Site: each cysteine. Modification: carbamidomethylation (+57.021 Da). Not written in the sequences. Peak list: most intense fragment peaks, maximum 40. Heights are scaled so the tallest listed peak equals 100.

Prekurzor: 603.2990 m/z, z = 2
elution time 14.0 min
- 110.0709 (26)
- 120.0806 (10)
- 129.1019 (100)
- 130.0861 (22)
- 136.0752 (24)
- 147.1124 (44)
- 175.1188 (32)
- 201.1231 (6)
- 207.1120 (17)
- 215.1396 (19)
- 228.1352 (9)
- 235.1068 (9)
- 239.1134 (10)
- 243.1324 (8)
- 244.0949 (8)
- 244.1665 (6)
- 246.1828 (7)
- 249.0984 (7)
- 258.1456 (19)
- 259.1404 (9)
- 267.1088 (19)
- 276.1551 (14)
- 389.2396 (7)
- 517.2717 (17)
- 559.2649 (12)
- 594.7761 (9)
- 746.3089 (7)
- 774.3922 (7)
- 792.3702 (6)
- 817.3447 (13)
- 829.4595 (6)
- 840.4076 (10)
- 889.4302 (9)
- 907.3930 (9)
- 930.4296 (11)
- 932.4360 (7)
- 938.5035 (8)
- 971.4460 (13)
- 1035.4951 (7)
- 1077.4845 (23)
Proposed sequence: KGMDANEALEK [99%]
Mods: none
Error: +6.3 ppm
Bonds covered: 7 of 10
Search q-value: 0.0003
Neutral mass: 1204.583 Da
Stretches of unproven order: G2-M3, A5-E7
Annotation:
y1-18	129.1019
y1	147.1124
y10	1077.4845
y1-17	130.0861
y2-18	258.1456
y2	276.1551
b8	817.3447
b9	930.4296
y8	889.4302
prec-17^2+	594.7761
y3	389.2396
b7	746.3089
y7	774.3922

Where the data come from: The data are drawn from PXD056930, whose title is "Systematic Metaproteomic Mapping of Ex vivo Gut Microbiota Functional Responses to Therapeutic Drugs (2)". Sample conditions: organism: human gut metagenome; material: feces (ex vivo cultured gut microbiota). Digestion was done with trypsin. Precursors were fragmented using HCD; instrument: Orbitrap Exploris 480.